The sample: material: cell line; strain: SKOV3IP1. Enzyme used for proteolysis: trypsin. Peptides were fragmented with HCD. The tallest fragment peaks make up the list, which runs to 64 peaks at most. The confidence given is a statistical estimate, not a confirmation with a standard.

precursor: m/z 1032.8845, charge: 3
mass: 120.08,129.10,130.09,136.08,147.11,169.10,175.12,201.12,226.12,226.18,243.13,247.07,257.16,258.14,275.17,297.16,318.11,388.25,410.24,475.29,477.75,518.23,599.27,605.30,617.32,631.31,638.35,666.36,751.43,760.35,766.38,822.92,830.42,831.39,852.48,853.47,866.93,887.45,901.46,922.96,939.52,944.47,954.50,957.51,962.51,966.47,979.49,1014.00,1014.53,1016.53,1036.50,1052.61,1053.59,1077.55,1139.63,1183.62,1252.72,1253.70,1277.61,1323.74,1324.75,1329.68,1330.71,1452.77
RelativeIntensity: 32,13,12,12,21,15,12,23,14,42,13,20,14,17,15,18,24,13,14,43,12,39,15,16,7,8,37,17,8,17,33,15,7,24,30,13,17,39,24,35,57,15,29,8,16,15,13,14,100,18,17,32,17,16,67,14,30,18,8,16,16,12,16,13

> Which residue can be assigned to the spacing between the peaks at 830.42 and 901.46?
Spacing 71.04 -> alanine (A), residue mass 71.04.

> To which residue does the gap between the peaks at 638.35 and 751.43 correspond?
A gap of 113.08 fits leucine or isoleucine (L/I), residue mass 113.08.

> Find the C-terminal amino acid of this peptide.
Lysine, written K.

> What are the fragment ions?
147.11	y1 +K
275.17	y2 +Q
388.25	y3 +L
475.29	y4 +S
638.35	y5 +Y
751.43	y6 +L
852.48	y7 +T
939.52	y8 +S
1052.61	y9 +L
1139.63	y10 +S
1252.72	y11 +L
1323.74	y12 +A
1452.77	y13 +E
605.30	b6
830.42	b8 +PQ
901.46	b9 +A
1014.53	b10 +L
1329.68	b13 +PAF
766.38	b15^2+ +SD
822.92	b16^2+ +L
887.45	b17^2+ +E
922.96	b18^2+ +A
979.49	b19^2+ +L
129.10	y1-H2O
130.09	y1-NH3
257.16	y2-H2O
258.14	y2-NH3
1014.00	b20-H2O^2+
169.10	internal PA
201.12	internal LS
226.12	internal PQ
243.13	internal LE
297.16	internal PQA
410.24	internal PQAL
518.23	internal PAFSD
631.31	internal PAFSDL
120.08	Imm-F
136.08	Imm-Y
1324.75	y12 isotope

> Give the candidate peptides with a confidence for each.
LHAGPEPQALPAFSDLEALSLSTLYSLQK
How sure: 99%

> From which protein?
RING finger protein unkempt homolog (UNK, Q9C0B0), residues 720 to 748.

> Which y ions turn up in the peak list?
y1, y2, y3, y4, y5, y6, y7, y8, y9, y10, y11, y12 and y13.

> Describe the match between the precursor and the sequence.
Taking 1032.8799 as the calculated m/z, the error equals +4.4 ppm.